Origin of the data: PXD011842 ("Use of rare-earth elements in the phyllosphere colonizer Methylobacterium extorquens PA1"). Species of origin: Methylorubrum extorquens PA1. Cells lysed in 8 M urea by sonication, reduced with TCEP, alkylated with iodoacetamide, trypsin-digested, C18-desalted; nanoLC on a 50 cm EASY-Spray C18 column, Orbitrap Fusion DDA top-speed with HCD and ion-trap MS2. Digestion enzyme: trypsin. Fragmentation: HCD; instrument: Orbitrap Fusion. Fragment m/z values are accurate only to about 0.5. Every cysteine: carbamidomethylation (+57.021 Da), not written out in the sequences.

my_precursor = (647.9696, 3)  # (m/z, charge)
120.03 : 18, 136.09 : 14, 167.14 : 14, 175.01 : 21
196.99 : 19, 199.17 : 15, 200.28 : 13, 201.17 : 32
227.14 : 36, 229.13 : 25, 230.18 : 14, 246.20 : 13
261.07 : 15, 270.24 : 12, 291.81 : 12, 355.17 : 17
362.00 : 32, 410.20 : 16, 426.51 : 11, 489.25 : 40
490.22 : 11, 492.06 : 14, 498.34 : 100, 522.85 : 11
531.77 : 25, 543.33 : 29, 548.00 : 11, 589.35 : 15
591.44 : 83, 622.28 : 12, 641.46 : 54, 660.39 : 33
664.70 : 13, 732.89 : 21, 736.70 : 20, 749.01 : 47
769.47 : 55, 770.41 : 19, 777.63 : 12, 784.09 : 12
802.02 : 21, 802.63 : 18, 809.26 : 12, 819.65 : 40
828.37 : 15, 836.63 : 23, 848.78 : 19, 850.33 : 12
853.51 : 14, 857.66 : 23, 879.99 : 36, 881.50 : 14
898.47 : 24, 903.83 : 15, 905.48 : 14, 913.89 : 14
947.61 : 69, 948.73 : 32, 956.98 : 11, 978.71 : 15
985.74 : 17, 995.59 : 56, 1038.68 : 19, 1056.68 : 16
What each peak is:
ion	m/z
y5	641.46
y6	769.47
y7	898.47
y8	995.59
y8²⁺	498.34
y13²⁺	784.09
y14²⁺	857.66
b8	947.61
b9²⁺	522.85
y7-NH3	881.50
a2	201.17
a5	591.44
b7 or b14²⁺	819.65
immonium Y	136.09
y6 iso1	770.41
b8 iso1	948.73
Matches: {"DLFRSEAQPEQSYSER": 0.99}
Calculated monoisotopic mass: 1940.8864 Da | Precursor mass error: +0.3 ppm | Bonds covered: 6 of 15 | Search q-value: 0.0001 | Source protein: CarD family transcriptional regulator (BK022_12415, A0A1S1P0B5) | Organism: Methylorubrum extorquens | Observed mass: 1940.887 Da